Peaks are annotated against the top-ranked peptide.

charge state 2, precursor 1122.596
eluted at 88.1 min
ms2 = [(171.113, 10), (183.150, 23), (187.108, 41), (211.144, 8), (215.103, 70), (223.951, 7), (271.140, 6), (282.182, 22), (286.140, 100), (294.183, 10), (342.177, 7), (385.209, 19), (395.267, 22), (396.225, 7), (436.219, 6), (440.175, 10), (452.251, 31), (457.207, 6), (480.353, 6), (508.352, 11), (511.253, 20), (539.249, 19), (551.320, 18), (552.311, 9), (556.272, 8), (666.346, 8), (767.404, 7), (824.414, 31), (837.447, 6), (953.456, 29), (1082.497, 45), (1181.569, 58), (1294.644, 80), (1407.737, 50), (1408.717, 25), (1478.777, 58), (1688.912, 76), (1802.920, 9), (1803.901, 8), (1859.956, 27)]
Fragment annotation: {"286.140": "b3", "1294.644": "y12", "1688.912": "y16", "215.103": "b2", "1181.569": "y11", "1478.777": "y14", "1407.737": "y13", "1082.497": "y10", "187.108": "a2", "824.414": "y8", "452.251": "y4", "953.456": "y9", "1859.956": "y18", "183.150": "internal PI-CO", "282.182": "internal PIA", "395.267": "internal PIAI", "539.249": "b6-NH3", "385.209": "b4", "551.320": "y5", "508.352": "internal PIAIL", "171.113": "internal VA", "294.183": "y2", "666.346": "y6", "211.144": "internal PI", "556.272": "b6", "342.177": "internal AVGN", "396.225": "internal NPIA", "837.447": "b9", "271.140": "internal VGN"}
Top candidate: DVAVGNPIAILVEEGTDVSAFK, confident, 99%
Chemical formula: C100H162N24O34; Calculated mass: 2243.1685 Da; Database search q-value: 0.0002; Source protein: Acetyltransferase component of pyruvate dehydrogenase complex (SMACR_09047, A0A8S8ZK53); Species: Sordaria macrospora

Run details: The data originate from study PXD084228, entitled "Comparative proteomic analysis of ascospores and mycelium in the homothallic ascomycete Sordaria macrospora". This one is from Sordaria macrospora. Conditions of this sample: genotype: wild type; medium: SWG medium. The proteins underwent trypsin digestion. Instrument: Q Exactive HF (fragmentation by HCD).